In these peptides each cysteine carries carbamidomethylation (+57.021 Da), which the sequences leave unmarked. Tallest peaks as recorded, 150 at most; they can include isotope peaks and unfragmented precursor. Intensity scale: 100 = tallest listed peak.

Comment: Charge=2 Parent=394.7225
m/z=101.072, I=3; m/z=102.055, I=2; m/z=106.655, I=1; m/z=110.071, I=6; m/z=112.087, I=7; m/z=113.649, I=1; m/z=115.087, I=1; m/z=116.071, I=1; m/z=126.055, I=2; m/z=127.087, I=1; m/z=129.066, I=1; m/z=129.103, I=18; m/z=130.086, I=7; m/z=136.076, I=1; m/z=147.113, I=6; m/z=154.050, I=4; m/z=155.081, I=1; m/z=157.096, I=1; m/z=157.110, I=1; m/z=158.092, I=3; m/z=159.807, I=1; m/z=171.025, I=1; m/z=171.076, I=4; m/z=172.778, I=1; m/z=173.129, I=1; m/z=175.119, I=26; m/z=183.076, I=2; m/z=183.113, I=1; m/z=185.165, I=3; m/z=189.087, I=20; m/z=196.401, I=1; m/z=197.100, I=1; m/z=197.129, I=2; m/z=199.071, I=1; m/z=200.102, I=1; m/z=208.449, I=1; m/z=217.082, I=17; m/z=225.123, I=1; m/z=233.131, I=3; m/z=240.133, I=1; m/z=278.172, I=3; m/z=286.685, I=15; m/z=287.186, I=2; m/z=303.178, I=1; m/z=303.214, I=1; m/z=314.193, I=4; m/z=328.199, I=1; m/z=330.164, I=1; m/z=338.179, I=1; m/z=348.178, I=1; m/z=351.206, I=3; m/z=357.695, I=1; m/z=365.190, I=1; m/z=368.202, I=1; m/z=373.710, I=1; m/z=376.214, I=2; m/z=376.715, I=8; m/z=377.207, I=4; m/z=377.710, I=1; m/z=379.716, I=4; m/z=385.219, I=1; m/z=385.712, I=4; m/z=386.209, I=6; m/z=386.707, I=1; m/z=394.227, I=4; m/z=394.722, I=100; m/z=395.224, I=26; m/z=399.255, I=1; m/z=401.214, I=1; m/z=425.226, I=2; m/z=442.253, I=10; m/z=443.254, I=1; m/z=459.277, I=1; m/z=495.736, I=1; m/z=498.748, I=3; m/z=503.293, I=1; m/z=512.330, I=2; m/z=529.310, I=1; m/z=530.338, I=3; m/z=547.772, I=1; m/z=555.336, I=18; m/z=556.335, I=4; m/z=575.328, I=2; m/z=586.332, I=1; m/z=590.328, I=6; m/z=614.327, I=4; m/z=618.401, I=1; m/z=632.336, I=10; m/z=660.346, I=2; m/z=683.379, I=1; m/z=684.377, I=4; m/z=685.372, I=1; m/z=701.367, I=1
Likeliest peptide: none found
Measured neutral mass: 787.430 Da

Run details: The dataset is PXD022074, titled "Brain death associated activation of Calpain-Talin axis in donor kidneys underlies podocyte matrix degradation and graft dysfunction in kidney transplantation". Organism(s): Homo sapiens. Conditions of this sample: run type: fraction series; material: kidney cortex biopsy, pooled; fraction: gel slice 07. Protease: trypsin. Data were collected on Q Exactive HF.